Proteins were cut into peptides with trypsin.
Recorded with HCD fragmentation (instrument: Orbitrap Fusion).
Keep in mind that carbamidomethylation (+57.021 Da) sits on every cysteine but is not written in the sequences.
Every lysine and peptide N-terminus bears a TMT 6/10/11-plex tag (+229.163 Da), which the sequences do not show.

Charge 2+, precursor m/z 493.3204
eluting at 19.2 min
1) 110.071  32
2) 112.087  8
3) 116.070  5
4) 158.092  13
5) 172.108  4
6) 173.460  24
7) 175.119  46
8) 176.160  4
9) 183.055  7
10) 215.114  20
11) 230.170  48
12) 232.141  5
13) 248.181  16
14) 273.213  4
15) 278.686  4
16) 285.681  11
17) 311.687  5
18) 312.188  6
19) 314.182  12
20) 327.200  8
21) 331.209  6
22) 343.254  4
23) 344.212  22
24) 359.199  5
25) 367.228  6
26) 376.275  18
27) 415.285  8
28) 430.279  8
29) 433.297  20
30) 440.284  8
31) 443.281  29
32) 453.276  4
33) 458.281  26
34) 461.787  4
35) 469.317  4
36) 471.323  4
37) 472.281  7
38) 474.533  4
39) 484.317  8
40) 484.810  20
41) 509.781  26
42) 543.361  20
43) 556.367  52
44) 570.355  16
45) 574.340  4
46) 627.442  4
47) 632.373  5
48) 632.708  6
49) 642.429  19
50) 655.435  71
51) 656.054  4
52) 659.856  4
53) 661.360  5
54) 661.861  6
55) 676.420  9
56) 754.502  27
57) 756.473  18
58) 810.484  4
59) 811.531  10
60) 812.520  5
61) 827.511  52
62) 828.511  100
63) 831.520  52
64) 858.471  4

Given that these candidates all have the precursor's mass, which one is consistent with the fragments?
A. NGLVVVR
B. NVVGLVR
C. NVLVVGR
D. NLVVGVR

C
Match counts for b and y ions: 4 for A, 6 for B, 12 for C and 8 for D.

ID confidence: 0.99
Peak assignments:
imm R-NH3 112.09
y1-NH3 158.09
y1 175.12
y2-NH3 215.11
whole tag 230.17
y2 232.14
y3-NH3 314.18
y3 331.21
b1 344.21
a2 415.29
y4 430.28
b2 443.28
parent-H2O++ 484.32
parent-NH3++ 484.81
y5 543.36
b3 556.37
a4 627.44
y6 642.43
b4 655.44
b5 754.50
b6 811.53